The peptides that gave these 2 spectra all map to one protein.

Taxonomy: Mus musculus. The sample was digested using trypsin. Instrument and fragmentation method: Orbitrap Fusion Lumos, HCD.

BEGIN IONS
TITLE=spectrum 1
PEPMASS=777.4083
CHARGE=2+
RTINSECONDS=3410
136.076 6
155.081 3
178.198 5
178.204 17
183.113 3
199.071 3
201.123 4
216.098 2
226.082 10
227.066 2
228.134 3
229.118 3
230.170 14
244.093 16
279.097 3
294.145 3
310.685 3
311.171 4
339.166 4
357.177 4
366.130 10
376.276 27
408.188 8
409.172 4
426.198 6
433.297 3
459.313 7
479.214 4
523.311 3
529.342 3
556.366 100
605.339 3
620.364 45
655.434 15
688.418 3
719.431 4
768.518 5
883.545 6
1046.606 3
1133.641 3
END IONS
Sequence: ENLSYDLVPM[Oxidation]K[TMT6plex], 99%
Annotation: 136.076 immonium Y, 216.098 a2, 226.082 b2-H2O, 227.066 b2-NH3, 230.170 intact tag, 244.093 b2, 339.166 b3-H2O, 357.177 b3, 366.130 int. SYD, 376.276 y1, 426.198 b4-H2O, 459.313 y2-CH4SO, 479.214 int. LSYD, 523.311 y2, 556.366 y3-CH4SO, 620.364 y3, 655.434 y4-CH4SO, 719.431 y4, 768.518 y5-CH4SO, 883.545 y6-CH4SO, 1046.606 y7-CH4SO, 1133.641 y8-CH4SO

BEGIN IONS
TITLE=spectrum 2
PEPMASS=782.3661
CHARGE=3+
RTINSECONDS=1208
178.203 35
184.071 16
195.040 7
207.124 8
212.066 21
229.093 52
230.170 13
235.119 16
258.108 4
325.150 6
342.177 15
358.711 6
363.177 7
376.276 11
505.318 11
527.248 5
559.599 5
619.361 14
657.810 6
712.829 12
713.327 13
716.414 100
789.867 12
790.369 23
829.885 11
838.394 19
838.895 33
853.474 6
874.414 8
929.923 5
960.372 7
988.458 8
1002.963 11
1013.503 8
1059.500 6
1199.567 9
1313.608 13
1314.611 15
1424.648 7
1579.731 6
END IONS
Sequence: NNLGAEAPHQNGEC[Carbamidomethyl]HPNEK[TMT6plex], 99%
Annotation: 207.124 int. PH-CO, 212.066 b2-NH3, 229.093 b2, 230.170 intact tag, 235.119 int. PH, 258.108 int. GAE, 325.150 b3-NH3, 342.177 b3, 358.711 y4++, 363.177 int. PHQ, 376.276 y1, 505.318 y2, 619.361 y3, 712.829 y10-NH3++, 713.327 y10-NH3++ 13C, 716.414 y4, 789.867 y11++, 829.885 y12-NH3++, 838.394 y12++, 838.895 y12++ 13C, 853.474 y5, 929.923 y14-NH3++, 1013.503 y6, 1199.567 y8, 1313.608 y9, 1314.611 y9 13C, 1424.648 y10-NH3

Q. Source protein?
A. Heat shock protein 105 kDa (Hsph1, Q61699).

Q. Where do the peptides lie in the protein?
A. ENLSYDLVPMK (85-95), NNLGAEAPHQNGECHPNEK (832-850).

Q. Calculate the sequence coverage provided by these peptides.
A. Residue count: 30 covered of 858 total (3%).